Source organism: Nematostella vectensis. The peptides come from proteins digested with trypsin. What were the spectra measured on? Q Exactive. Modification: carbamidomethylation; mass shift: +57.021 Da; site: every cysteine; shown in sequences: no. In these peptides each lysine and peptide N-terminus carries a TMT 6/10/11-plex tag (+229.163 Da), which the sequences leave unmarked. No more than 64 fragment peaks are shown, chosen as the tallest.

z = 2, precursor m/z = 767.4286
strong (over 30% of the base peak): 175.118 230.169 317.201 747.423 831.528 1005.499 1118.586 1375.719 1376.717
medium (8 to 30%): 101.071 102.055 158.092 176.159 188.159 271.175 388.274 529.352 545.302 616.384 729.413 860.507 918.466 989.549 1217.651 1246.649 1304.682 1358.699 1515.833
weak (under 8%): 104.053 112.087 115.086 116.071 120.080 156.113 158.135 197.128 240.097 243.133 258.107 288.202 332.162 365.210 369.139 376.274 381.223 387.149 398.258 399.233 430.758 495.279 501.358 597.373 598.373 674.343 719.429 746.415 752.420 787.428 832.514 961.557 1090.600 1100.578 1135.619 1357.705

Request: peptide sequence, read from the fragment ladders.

A neutral mass of 1532.843 Da follows from the precursor at m/z 767.4286 with charge 2+.

Beginning at water plus a proton (19.018), read the y ions from the C-terminus:
y1 175.118: +156.100 = R
y2 288.202: +113.084 = L/I
y4 545.302: +257.100 = a gap that may be A + W, or C(+57.02) + P, or E + Q (this step gives no order)
y5 674.343: +129.041 = E
y6 787.428: +113.085 = L/I
y7 918.466: +131.038 = M
y8 1005.499: +87.033 = S
y10 1217.651: +212.152 = a gap that may be L/I + V (this step gives no order)
From the last y ion to the whole peptide (MH+): 316.20 = S with the terminal +229.16

With a proton (1.007) as the starting point, the b ladder from the N-terminus reads:
b1 317.201: +316.194 = S with the terminal +229.16
b3 529.352: +212.151 = a gap that may be L/I + V (this step gives no order)
b4 616.384: +87.032 = S
b5 747.423: +131.039 = M
b6 860.507: +113.084 = L/I
b7 989.549: +129.042 = E
b8 1118.586: +129.037 = E
b9 1246.649: +128.063 = Q
(MH+ - H2O) less the final b ion: 269.19 = a gap that may be L/I + R (this step gives no order)

These steps get as far as S[212.151]SMLEEQLR, leaving the gaps open. Each L may be isoleucine.

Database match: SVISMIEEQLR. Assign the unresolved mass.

212.151 Da is VI, whose residues add up to 212.152.
Its calculated mass is 1532.844 Da, and the precursor gives 1532.843.

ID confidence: 99%
Assigned peaks:
Imm-Q	101.071
Imm-E	102.055
Imm-M	104.053
Imm-R-NH3	112.087
y(1)-NH3	158.092
y(1)	175.118
intact tag	230.169
internal EQ-H2O	240.097
internal IE	243.133
internal EQ	258.107
y(2)-NH3	271.175
y(2)	288.202
b(1)	317.201
internal ISM	332.162
internal EEQ-H2O	369.139
internal EEQ	387.149
a(2)	388.274
b(2)-H2O	398.258
y(3)-NH3	399.233
a(3)	501.358
b(3)	529.352
y(4)	545.302
b(4)-H2O	598.373
b(4)	616.384
y(5)	674.343
a(5)	719.429
b(5)-H2O	729.413
b(5)	747.423
y(6)	787.428
a(6)	832.514
b(6)	860.507
y(7)	918.466
a(7)	961.557
b(7)	989.549
y(8)	1005.499
a(8)	1090.600
b(8)-H2O	1100.578
b(8)	1118.586
y(10)	1217.651
b(9)	1246.649